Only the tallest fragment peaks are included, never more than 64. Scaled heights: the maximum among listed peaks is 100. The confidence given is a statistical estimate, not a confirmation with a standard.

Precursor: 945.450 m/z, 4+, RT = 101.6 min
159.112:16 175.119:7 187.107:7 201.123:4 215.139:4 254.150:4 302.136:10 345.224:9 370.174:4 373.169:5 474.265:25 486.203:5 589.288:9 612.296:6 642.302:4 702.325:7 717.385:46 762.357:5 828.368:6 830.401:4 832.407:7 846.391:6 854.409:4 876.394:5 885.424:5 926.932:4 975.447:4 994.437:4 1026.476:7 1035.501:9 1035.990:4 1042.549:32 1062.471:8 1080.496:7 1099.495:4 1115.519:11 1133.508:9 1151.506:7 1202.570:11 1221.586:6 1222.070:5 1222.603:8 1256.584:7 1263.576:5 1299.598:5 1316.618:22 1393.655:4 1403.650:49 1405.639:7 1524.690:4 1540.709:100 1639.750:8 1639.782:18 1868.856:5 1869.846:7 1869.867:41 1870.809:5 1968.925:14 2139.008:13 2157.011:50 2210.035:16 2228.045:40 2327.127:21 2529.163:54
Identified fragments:
- 1540.71: y13
- 2529.16: y23
- 2157.01: y19
- 1403.65: y12
- 717.39: y6
- 1869.87: y16
- 2228.05: y20
- 1042.55: y9
- 474.27: y4
- 1316.62: y11
- 2327.13: y21
- 1639.78: y14
- 2210.04: y20-H2O
- 159.11: a2
- 1968.93: y17
- 2139.01: y19-H2O
- 1202.57: y10
- 302.14: int(VSD)
- 1035.50: y18++
- 345.22: y3
- 589.29: y5
- 1133.51: b12-H2O
- 1062.47: b11-H2O
- 1639.75: y30++
- 1256.58: y23-NH3++
- 187.11: b2
- 175.12: y1
- 1080.50: b11
- 1151.51: b12
- 832.41: y7
- 1026.48: y18-H2O++
- 702.33: y12++
- 612.30: b7-H2O
- 828.37: b9-H2O
- 846.39: b9
- 1221.59: y22++
- 762.36: y13-NH3++
- 486.20: int(C(cam)PLD)
- 1299.60: y11-NH3
- 876.39: y15-NH3++
- 373.17: int(KDE)
- 1393.66: y26++
- 975.45: b10-H2O
- 201.12: int(SL)
- 370.17: b5-H2O
- 926.93: y16-NH3++
Peptide matches:
1. SVGGSLESEFSAVSDVASTVTEVHSNC(cam)PLDKDELGR (99%)
Calculated mass: 3777.7639 Da; Matched intensity: 89%; Bonds covered: 26 of 35

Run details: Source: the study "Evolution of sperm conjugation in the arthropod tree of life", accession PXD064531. Sample conditions: organism: Cuerna striata; material: spermatostyles (pooled from several males); extract: SDS-PAGE gel slice, in-gel tryptic digest; fraction: gel slice 4. Peptides were generated by digestion with trypsin. The spectra were recorded on Orbitrap Fusion Lumos.